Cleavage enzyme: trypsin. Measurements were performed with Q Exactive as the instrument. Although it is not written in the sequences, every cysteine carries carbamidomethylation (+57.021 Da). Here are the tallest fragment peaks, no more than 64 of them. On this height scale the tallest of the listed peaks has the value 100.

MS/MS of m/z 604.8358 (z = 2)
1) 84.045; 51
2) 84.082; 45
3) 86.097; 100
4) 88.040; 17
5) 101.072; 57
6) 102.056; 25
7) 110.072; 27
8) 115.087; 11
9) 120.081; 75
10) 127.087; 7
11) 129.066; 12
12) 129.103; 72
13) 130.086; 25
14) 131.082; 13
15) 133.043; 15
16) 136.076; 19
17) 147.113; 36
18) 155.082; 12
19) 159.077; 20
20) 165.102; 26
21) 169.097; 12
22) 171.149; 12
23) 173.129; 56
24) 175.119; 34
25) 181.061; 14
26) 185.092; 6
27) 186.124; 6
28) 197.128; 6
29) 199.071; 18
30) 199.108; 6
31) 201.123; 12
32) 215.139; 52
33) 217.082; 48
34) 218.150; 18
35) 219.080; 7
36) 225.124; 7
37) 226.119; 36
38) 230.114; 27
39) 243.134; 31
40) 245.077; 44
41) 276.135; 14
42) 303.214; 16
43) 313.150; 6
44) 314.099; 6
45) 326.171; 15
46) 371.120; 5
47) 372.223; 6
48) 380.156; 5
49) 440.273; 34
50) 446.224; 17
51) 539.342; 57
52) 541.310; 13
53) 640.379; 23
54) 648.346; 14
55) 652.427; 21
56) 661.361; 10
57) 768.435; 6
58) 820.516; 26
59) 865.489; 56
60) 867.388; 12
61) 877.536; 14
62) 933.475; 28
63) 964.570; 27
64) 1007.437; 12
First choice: ELTPQVSHVAK (confident)
PTMs: none
Molecular formula: C53H89N15O17
Precursor mass error: +0.8 ppm
Matched intensity: 44%
Neutral mass: 1207.657 Da
Order not shown by the fragments: E1-L2, S7-V9
Peaks accounted for:
84.045,imm E-H2O
84.082,imm K-NH3
86.097,imm L/I
101.072,imm Q
102.056,a1
110.072,imm H
129.103,y1-H2O
130.086,y1-NH3
147.113,y1
201.123,y2-NH3
215.139,a2
218.150,y2
225.124,b2-H2O
243.134,b2
326.171,b3-H2O
541.310,y5
640.379,y6
648.346,int PQVSHV
768.435,y7
865.489,y8